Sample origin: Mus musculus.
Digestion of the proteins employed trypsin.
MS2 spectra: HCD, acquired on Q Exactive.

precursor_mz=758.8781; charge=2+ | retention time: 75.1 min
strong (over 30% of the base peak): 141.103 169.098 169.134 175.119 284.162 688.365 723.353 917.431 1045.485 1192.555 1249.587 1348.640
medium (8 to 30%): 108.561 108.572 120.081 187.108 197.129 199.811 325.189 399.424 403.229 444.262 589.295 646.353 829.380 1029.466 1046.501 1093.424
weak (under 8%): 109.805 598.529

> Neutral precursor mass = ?
1515.742 Da; that is (m/z − 1.00728) times 2.

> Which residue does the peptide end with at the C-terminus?
Arginine (R).

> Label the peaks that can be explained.
mz,ion
175.119,y_1
403.229,y_3
589.295,y_5
688.365,y_6
917.431,y_8
1045.485,y_9
1192.555,y_10
1249.587,y_11
1348.640,y_12
723.353,y_13++
169.098,b_2
325.189,b_4
829.380,b_8
141.103,a_2
169.134,internal PV-CO
197.129,internal PV
120.081,imm. F

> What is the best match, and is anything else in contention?
APVGFQNDVADVER - 0.99

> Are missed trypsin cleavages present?
Count: 0.

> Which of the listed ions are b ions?
b2, b4 and b8.

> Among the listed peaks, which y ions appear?
y1, y3, y5, y6, y8, y9, y10, y11, y12 and y13.